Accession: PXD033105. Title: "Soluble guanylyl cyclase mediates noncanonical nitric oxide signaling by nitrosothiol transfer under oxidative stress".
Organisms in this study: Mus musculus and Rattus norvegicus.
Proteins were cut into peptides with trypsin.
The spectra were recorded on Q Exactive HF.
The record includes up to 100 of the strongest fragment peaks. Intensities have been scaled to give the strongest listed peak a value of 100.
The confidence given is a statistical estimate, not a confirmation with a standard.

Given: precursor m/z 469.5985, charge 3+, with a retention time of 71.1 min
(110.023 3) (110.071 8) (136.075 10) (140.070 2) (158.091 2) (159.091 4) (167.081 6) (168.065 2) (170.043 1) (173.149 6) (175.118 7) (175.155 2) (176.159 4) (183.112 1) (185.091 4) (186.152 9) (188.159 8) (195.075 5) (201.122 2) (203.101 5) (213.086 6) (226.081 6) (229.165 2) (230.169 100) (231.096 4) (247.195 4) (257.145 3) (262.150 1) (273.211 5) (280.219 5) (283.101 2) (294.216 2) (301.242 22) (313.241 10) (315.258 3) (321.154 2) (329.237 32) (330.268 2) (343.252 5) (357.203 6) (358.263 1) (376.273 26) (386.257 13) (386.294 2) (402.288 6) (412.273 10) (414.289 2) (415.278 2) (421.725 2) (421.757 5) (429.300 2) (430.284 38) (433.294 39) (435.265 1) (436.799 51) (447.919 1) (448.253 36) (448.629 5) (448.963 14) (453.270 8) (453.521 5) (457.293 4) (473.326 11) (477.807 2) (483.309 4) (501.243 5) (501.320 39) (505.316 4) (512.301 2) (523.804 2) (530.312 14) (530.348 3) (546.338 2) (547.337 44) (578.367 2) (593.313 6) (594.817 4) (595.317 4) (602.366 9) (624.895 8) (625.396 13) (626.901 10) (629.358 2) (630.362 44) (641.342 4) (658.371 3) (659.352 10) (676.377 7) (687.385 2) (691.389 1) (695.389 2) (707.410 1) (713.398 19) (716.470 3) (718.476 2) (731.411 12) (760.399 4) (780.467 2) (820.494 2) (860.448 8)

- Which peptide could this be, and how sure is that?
  [TMT6plex]-VTAETENGK[TMT6plex]
Reliability: 0.99

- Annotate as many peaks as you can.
  tag ion = 230.17, y3 = 547.34, b4 = 630.36, y2 = 433.29, b3 = 501.32, b2 = 430.28, b1 = 329.24, y1 = 376.27, a1 = 301.24, b5-H2O = 713.40, y3-NH3 = 530.31, b5 = 731.41, a3 = 473.33, y4-NH3 = 659.35, b2-H2O = 412.27, a4 = 602.37, b6 = 860.45, y4 = 676.38, int(ET-H2O) = 213.09, a2 = 402.29, int(ET-CO) = 203.10, b3-H2O = 483.31, int(ET) = 231.10, y5-NH3 = 760.40, y4-H2O = 658.37, y1-H2O = 358.26

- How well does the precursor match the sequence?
  By calculation the m/z is 469.6012, which means an error of -5.8 ppm.